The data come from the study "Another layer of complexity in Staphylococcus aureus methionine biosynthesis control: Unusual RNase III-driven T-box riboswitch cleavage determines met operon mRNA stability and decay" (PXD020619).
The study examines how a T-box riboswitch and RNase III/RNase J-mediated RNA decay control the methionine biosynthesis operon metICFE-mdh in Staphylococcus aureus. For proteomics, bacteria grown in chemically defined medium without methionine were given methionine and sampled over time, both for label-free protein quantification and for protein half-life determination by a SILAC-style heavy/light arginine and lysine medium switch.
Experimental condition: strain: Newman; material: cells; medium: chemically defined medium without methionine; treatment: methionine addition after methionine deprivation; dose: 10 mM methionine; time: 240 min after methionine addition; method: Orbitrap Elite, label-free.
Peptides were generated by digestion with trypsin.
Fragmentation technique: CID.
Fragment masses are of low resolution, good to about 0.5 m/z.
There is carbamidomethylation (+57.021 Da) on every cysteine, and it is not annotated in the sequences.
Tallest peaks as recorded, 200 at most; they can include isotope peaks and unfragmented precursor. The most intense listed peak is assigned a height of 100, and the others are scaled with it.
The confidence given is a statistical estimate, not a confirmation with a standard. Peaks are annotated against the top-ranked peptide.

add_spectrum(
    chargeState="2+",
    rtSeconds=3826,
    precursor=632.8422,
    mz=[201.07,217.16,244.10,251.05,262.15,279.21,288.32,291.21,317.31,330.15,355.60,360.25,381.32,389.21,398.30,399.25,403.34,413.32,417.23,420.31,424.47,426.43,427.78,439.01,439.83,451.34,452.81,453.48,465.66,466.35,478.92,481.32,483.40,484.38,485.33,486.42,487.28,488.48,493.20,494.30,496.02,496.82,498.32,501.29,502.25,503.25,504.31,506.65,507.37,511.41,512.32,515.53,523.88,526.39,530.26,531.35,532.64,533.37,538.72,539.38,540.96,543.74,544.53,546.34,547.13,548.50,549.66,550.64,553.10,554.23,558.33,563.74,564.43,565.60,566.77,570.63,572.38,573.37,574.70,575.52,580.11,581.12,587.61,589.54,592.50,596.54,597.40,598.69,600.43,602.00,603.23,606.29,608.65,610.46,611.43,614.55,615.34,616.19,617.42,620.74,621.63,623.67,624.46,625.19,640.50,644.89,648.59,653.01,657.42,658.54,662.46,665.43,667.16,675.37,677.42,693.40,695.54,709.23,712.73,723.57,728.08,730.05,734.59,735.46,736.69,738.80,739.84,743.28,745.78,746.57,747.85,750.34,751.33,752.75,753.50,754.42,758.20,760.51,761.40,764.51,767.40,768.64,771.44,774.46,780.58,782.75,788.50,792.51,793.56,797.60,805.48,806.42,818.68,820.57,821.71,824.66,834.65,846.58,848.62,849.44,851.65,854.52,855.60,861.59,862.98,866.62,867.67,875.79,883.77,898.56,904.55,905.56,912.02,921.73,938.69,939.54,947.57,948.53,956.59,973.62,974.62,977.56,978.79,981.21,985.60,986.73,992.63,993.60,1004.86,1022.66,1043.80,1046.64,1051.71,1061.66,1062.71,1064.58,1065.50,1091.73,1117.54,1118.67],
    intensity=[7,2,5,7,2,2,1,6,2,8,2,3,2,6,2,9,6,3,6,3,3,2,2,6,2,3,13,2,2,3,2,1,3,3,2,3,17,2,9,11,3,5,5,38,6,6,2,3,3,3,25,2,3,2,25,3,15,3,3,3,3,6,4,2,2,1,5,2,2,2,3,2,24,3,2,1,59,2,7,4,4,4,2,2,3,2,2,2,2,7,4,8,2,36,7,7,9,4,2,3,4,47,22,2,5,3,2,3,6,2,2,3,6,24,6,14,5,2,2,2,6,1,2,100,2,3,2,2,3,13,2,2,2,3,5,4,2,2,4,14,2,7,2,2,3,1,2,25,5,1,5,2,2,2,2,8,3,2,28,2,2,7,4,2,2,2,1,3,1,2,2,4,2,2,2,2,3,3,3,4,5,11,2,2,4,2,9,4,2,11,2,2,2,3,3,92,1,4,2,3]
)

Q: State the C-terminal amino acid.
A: K (lysine).

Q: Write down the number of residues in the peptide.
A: 12 amino acid residues.

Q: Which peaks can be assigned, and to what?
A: b2+ 201.07 | y3+ 291.21 | a4+ 389.21 | b4-H2O+ 399.25 | b4+ 417.23 | y5+ 501.29 | b5-H2O+ 512.32 | b5+ 530.26 | b5+ 13C 531.35 | y6+ 572.38 | y6+ 13C 573.37 | precursor-H2O++ 623.67 | b6-H2O+ 675.37 | b6+ 693.40 | y7+ 735.46 | b7+ 764.51 | y8+ 848.62 | y8+ 13C 849.44 | b9-H2O+ 956.59 | b9+ 974.62 | y9+ 977.56 | b10+ 1061.66 | b10+ 13C 1062.71 | y10+ 1064.58 | y10+ 13C 1065.50 | b11+ 1118.67

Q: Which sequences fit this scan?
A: TVSELYAPISGK
Probability: 99%

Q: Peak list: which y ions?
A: y3, y5, y6, y7, y8, y9 and y10.